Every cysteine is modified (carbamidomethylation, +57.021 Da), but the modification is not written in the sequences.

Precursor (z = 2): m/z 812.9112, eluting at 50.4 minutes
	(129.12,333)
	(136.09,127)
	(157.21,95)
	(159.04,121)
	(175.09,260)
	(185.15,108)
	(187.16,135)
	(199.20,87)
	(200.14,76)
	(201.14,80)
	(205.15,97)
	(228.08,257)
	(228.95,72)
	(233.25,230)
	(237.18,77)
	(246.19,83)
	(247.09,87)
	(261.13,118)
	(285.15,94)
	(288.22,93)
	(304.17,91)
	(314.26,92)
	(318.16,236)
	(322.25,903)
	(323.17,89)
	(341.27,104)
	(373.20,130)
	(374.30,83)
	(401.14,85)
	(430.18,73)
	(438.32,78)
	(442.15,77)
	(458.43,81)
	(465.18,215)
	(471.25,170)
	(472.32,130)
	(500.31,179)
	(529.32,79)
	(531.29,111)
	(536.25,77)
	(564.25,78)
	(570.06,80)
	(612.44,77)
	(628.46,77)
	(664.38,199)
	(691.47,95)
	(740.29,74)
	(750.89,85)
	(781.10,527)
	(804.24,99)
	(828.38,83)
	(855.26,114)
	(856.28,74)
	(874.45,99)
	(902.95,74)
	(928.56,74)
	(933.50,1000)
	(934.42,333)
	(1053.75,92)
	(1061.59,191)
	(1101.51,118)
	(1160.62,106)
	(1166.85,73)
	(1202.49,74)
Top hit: FLGM(ox)VKPGDQVDFR
Chance of being right: 99%
PTMs: oxidation on M4; Calculated monoisotopic mass: 1623.8079 Da; Precursor error: -0.0 ppm; Explained intensity: 45%; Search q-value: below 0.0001; Observed mass: 1623.808 Da; Order not shown by the fragments: F1-L2, P7-D9, Q10-D12
Peak labels: 175.09 is y1, 322.25 is y2, 664.38 is y5, 933.50 is y8, 1061.59 is y9, 531.29 is y9++, 1160.62 is y10, 261.13 is b2, 318.16 is b3, 465.18 is b4, 564.25 is b5, 157.21 is y1-H2O, 304.17 is y2-H2O, 458.43 is y8-H2O++, 828.38 is b8-H2O, 233.25 is a2, 934.42 is y8 13C

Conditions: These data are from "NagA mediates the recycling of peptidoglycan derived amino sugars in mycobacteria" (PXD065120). The biological material was derived from Mycolicibacterium smegmatis. The sample: material: whole cells; medium: Middlebrook 7H9; time: mid-exponential phase (OD600 0.8); genotype: nagA deletion mutant. Protease used: trypsin. These spectra were measured on Orbitrap Fusion. Low-resolution MS/MS; allow 0.5 m/z on fragment masses.